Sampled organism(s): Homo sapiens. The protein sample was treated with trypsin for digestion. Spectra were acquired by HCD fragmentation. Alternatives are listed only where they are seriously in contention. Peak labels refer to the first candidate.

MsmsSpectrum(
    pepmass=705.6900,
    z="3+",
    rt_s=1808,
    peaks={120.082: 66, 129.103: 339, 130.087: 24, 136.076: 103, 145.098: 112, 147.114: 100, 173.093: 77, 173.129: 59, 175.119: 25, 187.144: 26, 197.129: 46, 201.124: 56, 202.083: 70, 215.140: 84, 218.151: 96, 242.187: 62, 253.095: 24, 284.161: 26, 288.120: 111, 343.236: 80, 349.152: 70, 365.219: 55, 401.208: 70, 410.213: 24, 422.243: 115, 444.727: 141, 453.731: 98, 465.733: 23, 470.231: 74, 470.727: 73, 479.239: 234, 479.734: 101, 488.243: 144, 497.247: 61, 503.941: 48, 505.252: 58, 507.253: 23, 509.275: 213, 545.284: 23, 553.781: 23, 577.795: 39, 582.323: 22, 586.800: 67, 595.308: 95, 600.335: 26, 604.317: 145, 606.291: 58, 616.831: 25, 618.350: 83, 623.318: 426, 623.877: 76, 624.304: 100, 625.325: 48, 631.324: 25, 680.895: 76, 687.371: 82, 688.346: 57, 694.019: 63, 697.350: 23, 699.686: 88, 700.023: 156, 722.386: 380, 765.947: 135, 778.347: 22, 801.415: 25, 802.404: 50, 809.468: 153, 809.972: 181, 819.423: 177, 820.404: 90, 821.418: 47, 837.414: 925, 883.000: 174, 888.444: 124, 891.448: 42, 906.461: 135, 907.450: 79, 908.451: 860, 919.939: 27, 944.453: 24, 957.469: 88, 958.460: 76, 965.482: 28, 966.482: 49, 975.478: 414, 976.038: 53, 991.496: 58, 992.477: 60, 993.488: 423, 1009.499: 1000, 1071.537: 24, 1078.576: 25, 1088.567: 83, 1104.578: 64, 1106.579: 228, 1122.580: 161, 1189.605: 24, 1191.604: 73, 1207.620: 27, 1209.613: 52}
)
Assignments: y(1) +K at 147.114 | y(2) +A at 218.151 | y(3) +F at 365.219 | y(4) +G at 422.243 | y(5) +S at 509.275 | y(6) +N at 623.318 | y(7) +V at 722.386 | y(8) +D at 837.414 | y(9) +A at 908.451 | y(10) +T at 1009.499 | y(10)²⁺ at 505.252 | y(11) +L at 1122.580 | y(12) +S at 1209.613 | b(2) +KL at 242.187 | b(3) +T at 343.236 | b(6) +SST at 618.350 | b(8) +SN at 819.423 | b(8)²⁺ at 410.213 | b(9) +S at 906.461 | b(9)²⁺ at 453.731 | b(10) +S at 993.488 | b(10)²⁺ at 497.247 | b(11) +L at 1106.579 | b(12) +T at 1207.620 | b(12)²⁺ at 604.317 | b(14)²⁺ +AD at 697.350 | y(1)-H2O at 129.103 | y(1)-NH3 at 130.087 | y(2)-NH3 at 201.124 | y(6)-NH3 at 606.291 | y(10)-H2O at 991.496 | y(10)-NH3 at 992.477 | y(11)-H2O at 1104.578 | y(12)-H2O at 1191.604 | b(6)-H2O at 600.335 | b(7)-H2O at 687.371 | b(7)-NH3 at 688.346 | b(8)-H2O at 801.415 | b(8)-NH3 at 802.404 | b(8)-H2O²⁺ at 401.208 | b(9)-H2O at 888.444 | b(9)-H2O²⁺ at 444.727 | b(10)-H2O at 975.478 | b(10)-H2O²⁺ at 488.243 | b(11)-H2O at 1088.567 | b(11)-NH3²⁺ at 545.284 | b(12)-H2O at 1189.605 | b(12)-H2O²⁺ at 595.308 | b(13)-NH3²⁺ at 631.324 | a(11) at 1078.576 | p-H2O³⁺ at 699.686 | p-NH3³⁺ at 700.023 | internal TA-CO at 145.098 | internal TA at 173.093 | internal LT-CO at 187.144 | internal LT-H2O at 197.129 | internal SN at 202.083 | internal LT at 215.140 | internal TAD at 288.120 | imm(F) at 120.082
Candidate: KLTSSTSNSSLTADVNSGFAK, secure
Calculated monoisotopic mass: 2114.0491 Da | Share of listed intensity explained: 77% | Protein: Kinesin-like protein KIF18A (KIF18A, Q8NI77) | Protein's organism: Homo sapiens | Precursor neutral mass: 2114.048 Da | Stretches of unproven order: K1-L2, S4-T6, S7-N8